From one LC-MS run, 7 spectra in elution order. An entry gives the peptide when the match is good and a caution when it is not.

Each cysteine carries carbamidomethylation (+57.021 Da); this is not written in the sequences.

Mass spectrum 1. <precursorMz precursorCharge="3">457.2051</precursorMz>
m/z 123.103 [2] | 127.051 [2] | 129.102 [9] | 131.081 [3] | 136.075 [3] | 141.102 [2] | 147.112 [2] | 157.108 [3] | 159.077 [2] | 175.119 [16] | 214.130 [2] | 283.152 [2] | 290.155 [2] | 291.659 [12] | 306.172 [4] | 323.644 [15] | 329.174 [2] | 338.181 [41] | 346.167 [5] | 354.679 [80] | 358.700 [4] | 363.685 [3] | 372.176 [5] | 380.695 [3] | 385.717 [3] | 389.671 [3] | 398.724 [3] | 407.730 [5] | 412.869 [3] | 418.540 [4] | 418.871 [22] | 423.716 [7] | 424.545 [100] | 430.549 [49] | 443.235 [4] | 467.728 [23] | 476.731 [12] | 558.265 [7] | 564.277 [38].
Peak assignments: 175.119 -> y1 +R, 338.181 -> y2 +Y, 564.277 -> y4 +PE, 214.130 -> b2 +RG, 291.659 -> b5 2+ +PDR, 157.108 -> y1-H2O, 423.716 -> y7-H3PO4 2+, 558.265 -> y10-H3PO4 2+, 354.679 -> b7-H3PO4 2+, 467.728 -> b9-H3PO4 2+, 424.545 -> prec-H3PO4 3+, 136.075 -> Imm-Y
Peptide: RGPDRGS[Phospho]PEYR
Confidence: 98%
Other candidates: n/a

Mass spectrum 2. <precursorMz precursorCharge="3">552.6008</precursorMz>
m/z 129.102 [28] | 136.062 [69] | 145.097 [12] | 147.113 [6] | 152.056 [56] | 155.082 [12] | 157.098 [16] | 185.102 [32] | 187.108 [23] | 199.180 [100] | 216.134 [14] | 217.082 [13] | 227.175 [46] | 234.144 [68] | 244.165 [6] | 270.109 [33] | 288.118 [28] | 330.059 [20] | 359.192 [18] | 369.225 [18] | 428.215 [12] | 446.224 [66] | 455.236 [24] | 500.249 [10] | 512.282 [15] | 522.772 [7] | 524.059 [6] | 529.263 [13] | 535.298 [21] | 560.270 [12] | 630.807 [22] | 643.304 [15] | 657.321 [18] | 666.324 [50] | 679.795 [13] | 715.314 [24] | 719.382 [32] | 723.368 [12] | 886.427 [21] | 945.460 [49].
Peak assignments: 147.113 -> y1 +K, 234.144 -> y2 +S, 446.224 -> y4 +PD, 679.795 -> y12 2+, 715.314 -> y13 2+ +A, 227.175 -> b2 +IL, 129.102 -> y1-H2O, 216.134 -> y2-H2O, 428.215 -> y4-H2O, 529.263 -> y5-H3PO4, 643.304 -> y6-H3PO4, 945.460 -> y9-H3PO4, 522.772 -> y10-H3PO4 2+, 630.807 -> y12-H3PO4 2+, 666.324 -> y13-H3PO4 2+, 199.180 -> a2, 187.108 -> int VS, 217.082 -> int TD, 270.109 -> int ATD-H2O, 288.118 -> int ATD
Peptide: ILATDVSSKNT[Phospho]PDSK
Confidence: 95%
Other candidates: n/a

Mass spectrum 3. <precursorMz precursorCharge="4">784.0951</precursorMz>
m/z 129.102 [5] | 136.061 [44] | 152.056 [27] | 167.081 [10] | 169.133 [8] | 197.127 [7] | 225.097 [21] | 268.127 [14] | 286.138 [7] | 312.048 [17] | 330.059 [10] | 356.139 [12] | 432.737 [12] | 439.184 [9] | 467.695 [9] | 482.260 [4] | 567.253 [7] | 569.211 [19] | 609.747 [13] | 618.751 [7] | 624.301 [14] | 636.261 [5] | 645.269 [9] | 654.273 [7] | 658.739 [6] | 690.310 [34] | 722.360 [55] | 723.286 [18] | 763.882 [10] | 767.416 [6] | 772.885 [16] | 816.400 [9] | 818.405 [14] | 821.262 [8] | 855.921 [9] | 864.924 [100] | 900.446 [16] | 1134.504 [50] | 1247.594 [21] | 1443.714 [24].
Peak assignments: 690.310 -> y6, 818.405 -> y7 +K, 1134.504 -> y11, 1247.594 -> y12 +I, 624.301 -> y12 2+, 1443.714 -> y14 +PV, 722.360 -> y14 2+, 772.885 -> y15 2+ +T, 816.400 -> y16 2+ +S, 864.924 -> y17 2+ +P, 900.446 -> y18 2+ +A, 225.097 -> b2 +SH, 356.139 -> b3 +M, 821.262 -> b8, 129.102 -> y1-H2O, 763.882 -> y15-H2O 2+, 855.921 -> y17-H2O 2+, 569.211 -> b6-H3PO4, 723.286 -> b8-H3PO4, 439.184 -> b10-H3PO4 2+, 467.695 -> b11-H3PO4 2+, 618.751 -> b14-H3PO4 2+, 658.739 -> b14-H2O 2+, 654.273 -> b15-H3PO4 2+, 169.133 -> int PV-CO, 197.127 -> int PV, 268.127 -> int PST-H2O, 286.138 -> int PST, 482.260 -> int PSTPV
Peptide: SHMSGS[Phospho]PGPGGSNTAPSTPVIGGSDKPGMEEK
Confidence: 75%
Other candidates: SHMS[Phospho]GSPGPGGSNTAPSTPVIGGSDKPGMEEK (15%)
The peaks do not settle the modification site.

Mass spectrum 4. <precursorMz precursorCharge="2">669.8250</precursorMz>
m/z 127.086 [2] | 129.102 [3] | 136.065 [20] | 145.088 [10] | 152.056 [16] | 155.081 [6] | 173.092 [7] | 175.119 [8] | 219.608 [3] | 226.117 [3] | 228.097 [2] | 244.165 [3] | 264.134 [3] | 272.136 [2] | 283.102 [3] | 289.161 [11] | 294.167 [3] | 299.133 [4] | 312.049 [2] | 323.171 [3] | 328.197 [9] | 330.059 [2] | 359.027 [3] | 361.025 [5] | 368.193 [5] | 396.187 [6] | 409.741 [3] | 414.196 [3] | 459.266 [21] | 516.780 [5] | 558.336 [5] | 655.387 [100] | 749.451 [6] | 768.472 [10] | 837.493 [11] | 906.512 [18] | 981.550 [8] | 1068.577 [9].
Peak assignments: 175.119 -> y1 +R, 289.161 -> y2 +N, 459.266 -> y4 +GI, 558.336 -> y5 +V, 655.387 -> y6 +P, 328.197 -> y6 2+, 768.472 -> y7 +L, 173.092 -> b2 +AT, 272.136 -> y2-NH3, 837.493 -> y8-H3PO4, 981.550 -> y10-H3PO4, 1068.577 -> y11-H3PO4, 155.081 -> b2-H2O, 299.133 -> b4-H2O
Peptide: ATSGSS[Phospho]LPVGINR
Confidence: 85%
Other candidates: ATSGS[Phospho]SLPVGINR (10%)
The peaks do not settle the modification site.

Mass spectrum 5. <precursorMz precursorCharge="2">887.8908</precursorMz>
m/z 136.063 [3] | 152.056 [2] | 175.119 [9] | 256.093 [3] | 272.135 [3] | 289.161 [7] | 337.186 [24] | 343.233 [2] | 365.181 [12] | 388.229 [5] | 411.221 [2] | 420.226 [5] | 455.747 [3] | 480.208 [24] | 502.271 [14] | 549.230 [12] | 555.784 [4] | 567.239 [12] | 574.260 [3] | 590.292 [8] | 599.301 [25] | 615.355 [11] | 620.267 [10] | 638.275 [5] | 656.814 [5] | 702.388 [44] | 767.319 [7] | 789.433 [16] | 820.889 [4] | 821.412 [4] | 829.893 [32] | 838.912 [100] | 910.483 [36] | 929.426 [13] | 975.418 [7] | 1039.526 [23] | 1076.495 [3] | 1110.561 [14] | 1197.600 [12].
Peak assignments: 175.119 -> y1 +R, 289.161 -> y2 +N, 388.229 -> y3 +V, 502.271 -> y4 +N, 615.355 -> y5 +L, 702.388 -> y6 +S, 910.483 -> y8 +AH, 455.747 -> y8 2+, 1039.526 -> y9 +E, 1110.561 -> y10 +A, 555.784 -> y10 2+, 1197.600 -> y11 +S, 599.301 -> y11 2+, 656.814 -> y12 2+ +D, 272.135 -> y2-NH3, 590.292 -> y11-H2O 2+, 365.181 -> b4-H3PO4, 480.208 -> b5-H3PO4, 567.239 -> b6-H3PO4, 638.275 -> b7-H3PO4, 767.319 -> b8-H3PO4, 975.418 -> b10-H3PO4
Peptide: [Gln->pyro-Glu]-QLS[Phospho]ADSAEAHSLNVNR
Confidence: 99%
Other candidates: n/a

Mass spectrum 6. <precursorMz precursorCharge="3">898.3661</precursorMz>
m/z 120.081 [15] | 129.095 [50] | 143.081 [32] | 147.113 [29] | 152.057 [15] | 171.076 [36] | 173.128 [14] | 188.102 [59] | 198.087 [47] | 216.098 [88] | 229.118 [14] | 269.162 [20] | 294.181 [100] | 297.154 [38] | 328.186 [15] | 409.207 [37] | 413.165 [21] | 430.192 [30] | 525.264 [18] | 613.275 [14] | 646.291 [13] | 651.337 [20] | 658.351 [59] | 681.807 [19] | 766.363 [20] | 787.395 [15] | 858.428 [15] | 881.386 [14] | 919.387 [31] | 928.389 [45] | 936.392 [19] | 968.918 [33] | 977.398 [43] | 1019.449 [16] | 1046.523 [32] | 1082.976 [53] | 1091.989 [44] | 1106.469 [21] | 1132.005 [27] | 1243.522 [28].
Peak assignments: 147.113 -> y1 +K, 294.181 -> y2 +F, 409.207 -> y3 +D, 651.337 -> y5 +EI, 766.363 -> y6 +D, 881.386 -> y7 +D, 216.098 -> b2 +NT, 430.192 -> b4 +VD, 198.087 -> b2-H2O, 297.154 -> b3-H2O, 413.165 -> b4-NH3, 525.264 -> b5-H2O, 188.102 -> a2, 229.118 -> int DL, 328.186 -> int VDL, 120.081 -> Imm-F
Peptide: NTVDLVTTCHIHS[Phospho]S[Phospho]SDDEIDFK
Confidence: 30%
Other candidates: NTVDLVTTCHIHS[Phospho]SS[Phospho]DDEIDFK (20%); NTVDLVTTCHIHSS[Phospho]S[Phospho]DDEIDFK (10%); NTVDLVT[Phospho]TCHIHS[Phospho]SSDDEIDFK (10%); another sequence or form (30%)
The peaks do not settle the modification site.

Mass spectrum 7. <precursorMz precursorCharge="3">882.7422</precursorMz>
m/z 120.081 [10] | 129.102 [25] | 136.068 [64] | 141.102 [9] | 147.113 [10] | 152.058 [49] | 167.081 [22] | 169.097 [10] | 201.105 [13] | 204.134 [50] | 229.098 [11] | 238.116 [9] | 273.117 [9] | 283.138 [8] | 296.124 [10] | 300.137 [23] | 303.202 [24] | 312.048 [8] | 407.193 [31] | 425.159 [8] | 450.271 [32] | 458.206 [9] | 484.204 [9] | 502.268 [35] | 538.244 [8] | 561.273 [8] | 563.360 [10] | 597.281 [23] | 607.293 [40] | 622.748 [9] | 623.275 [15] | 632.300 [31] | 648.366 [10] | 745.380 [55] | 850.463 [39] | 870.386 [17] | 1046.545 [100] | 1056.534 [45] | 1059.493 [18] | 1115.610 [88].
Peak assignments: 147.113 -> y1 +K, 204.134 -> y2 +G, 303.202 -> y3 +V, 450.271 -> y4 +F, 563.360 -> y5 +I, 850.463 -> y8 +GTE, 607.293 -> y11 2+ +PS[Phospho]V, 870.386 -> b9, 129.102 -> y1-H2O, 1115.610 -> y11-H3PO4, 273.117 -> int SGQ, 407.193 -> int PPPD, 120.081 -> Imm-F
Peptide: YGGPPPDSVYSGQQPS[Phospho]VGTEIFVGK
Confidence: 90%
Other candidates: n/a

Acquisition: The sample originates from Homo sapiens. Conditions of this sample: material: cancer cell line. Proteins were subjected to digestion with trypsin. Tandem mass spectra were obtained on Q Exactive Plus.